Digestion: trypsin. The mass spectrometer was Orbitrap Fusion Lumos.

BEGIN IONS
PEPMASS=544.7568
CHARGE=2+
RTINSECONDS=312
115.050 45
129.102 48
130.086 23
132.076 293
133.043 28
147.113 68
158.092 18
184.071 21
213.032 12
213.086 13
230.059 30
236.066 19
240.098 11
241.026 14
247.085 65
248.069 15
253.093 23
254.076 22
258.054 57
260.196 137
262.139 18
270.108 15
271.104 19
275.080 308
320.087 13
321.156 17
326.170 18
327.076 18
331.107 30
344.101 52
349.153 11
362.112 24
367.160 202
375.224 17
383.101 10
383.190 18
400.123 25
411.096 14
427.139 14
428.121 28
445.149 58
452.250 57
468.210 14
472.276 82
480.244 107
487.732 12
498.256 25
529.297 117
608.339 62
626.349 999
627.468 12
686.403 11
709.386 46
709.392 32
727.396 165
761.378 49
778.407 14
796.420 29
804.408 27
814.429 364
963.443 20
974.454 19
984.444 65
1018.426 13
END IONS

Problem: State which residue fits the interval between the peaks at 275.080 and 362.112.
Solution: The two peaks differ by 87.032; this matches serine (S), residue mass 87.032.

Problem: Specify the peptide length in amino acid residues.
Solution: Its length is 10 residues.

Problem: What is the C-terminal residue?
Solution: Lysine, symbol K.

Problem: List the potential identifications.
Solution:
* NC[Carbamidomethyl]STPGPDIK - 99%

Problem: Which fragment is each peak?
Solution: {"147.113": "y1", "260.196": "y2", "375.224": "y3", "472.276": "y4", "529.297": "y5", "626.349": "y6", "727.396": "y7", "814.429": "y8", "974.454": "y9", "487.732": "y9^2", "275.080": "b2", "362.112": "b3", "129.102": "y1-H2O", "130.086": "y1-NH3", "608.339": "y6-H2O", "709.386": "y7-H2O", "796.420": "y8-H2O", "258.054": "b2-NH3", "344.101": "b3-H2O", "445.149": "b4-H2O", "247.085": "a2", "213.086": "int(PD)", "230.059": "int(C[Carbamidomethyl]S-H2O)", "248.069": "int(C[Carbamidomethyl]S)", "270.108": "int(GPD)", "326.170": "int(PDI)", "367.160": "int(PGPD)", "383.190": "int(GPDI)", "480.244": "int(PGPDI)", "133.043": "immonium C(cam)"}

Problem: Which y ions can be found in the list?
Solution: y1, y2, y3, y4, y5, y6, y7, y8 and y9.

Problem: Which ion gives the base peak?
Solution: The ion observed at m/z 626.349 is y6. It represents the last 6 residues (PGPDIK), charge 1+.